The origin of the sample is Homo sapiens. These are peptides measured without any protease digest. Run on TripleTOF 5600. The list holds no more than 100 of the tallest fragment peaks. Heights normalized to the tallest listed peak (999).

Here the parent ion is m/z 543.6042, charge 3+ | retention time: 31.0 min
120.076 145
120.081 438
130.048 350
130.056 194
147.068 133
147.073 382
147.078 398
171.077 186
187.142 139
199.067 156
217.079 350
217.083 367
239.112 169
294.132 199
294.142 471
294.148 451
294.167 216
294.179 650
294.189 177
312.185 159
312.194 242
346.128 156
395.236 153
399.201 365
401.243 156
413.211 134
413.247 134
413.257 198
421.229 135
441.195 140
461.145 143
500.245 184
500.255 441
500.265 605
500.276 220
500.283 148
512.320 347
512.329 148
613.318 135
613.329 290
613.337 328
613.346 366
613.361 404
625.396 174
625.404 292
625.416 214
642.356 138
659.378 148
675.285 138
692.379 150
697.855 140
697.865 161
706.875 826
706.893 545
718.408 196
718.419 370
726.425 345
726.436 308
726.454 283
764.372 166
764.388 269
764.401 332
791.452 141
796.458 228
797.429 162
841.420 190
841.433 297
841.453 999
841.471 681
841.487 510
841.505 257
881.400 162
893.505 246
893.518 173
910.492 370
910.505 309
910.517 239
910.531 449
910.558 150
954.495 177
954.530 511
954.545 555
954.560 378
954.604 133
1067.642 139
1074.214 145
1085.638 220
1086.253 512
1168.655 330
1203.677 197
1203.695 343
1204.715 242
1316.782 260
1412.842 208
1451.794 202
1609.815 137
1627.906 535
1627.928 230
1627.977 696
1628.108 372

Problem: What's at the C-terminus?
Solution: Serine, i.e. S.

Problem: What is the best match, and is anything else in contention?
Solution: TDEDTIIDIITHRS, very strong, 99%

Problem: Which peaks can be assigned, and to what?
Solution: 399.201 [y3 +HRS], 500.255 [y4 +T], 613.346 [y5 +I], 726.425 [y6 +I], 841.453 [y7 +D], 421.229 [y7 2+], 954.530 [y8 +I], 1067.642 [y9 +I], 1168.655 [y10 +T], 642.356 [y11 2+ +D], 706.875 [y12 2+ +E], 764.388 [y13 2+ +D], 217.083 [b2 +TD], 346.128 [b3 +E], 461.145 [b4 +D], 675.285 [b6 +TI], 697.865 [y12-H2O 2+], 199.067 [b2-H2O]